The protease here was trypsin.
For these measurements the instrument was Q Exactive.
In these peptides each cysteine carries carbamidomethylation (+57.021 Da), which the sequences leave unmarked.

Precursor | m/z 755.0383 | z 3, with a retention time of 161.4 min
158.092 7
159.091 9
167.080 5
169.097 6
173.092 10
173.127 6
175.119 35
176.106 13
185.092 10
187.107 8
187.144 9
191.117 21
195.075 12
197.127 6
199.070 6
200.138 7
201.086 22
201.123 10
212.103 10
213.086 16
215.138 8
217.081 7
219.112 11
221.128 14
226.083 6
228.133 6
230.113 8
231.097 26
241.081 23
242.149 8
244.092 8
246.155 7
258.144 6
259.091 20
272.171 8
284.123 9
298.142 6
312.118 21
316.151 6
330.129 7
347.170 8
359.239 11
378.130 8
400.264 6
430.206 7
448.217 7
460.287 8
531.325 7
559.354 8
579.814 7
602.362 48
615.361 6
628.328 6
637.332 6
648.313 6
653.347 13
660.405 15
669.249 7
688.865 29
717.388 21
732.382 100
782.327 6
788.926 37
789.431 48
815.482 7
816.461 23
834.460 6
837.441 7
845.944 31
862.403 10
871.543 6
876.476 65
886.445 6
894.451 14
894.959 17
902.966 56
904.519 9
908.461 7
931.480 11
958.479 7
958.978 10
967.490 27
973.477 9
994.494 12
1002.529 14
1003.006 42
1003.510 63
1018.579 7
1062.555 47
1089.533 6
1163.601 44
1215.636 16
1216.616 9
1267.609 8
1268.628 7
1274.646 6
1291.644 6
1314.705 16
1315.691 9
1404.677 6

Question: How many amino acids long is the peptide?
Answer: Its length is 21 residues.

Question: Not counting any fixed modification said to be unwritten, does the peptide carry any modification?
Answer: No reportable modification.

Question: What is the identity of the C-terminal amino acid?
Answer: Arginine, R.

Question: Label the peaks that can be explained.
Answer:
mz,ion
175.12,y1
246.16,y2
359.24,y3
460.29,y4
531.33,y5
602.36,y6
717.39,y7
816.46,y8
931.48,y9
1002.53,y10
579.81,y11^2
653.35,y12^2
688.87,y13^2
732.38,y14^2
788.93,y15^2
845.94,y16^2
902.97,y17^2
967.49,y18^2
1003.01,y19^2
259.09,b2
330.13,b3
158.09,y1-NH3
837.44,y16-NH3^2
894.45,y17-NH3^2
958.48,y18-H2O^2
958.98,y18-NH3^2
994.49,y19-NH3^2
241.08,b2-H2O
312.12,b3-H2O
669.25,b6-H2O
782.33,b7-H2O
231.10,a2
173.09,int AT
173.13,int LS-CO
187.14,int TL-CO
191.12,int AF-CO
197.13,int TL-H2O
200.14,int NL-CO
201.09,int EA
201.12,int LS
215.14,int TL
219.11,int AF
226.08,int EN-H2O
228.13,int NL
244.09,int EN
789.43,y15^2 M+1
894.96,y17-NH3^2 M+1
1003.51,y19^2 M+1

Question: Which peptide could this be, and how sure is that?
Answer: {"EEAENNLSAFRADVDAATLAR": "high"}

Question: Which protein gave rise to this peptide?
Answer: Desmin (desma, F1R8W3), residues 196 to 216; it is shared, with other genes numbering 1.

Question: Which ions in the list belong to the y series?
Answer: y1, y2, y3, y4, y5, y6, y7, y8, y9, y10, y11, y12, y13, y14, y15, y16, y17, y18 and y19.

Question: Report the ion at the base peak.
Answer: m/z: 732.382 | Ion: y14^2 | Description: the last 14 residues (SAFRADVDAATLAR), charge 2+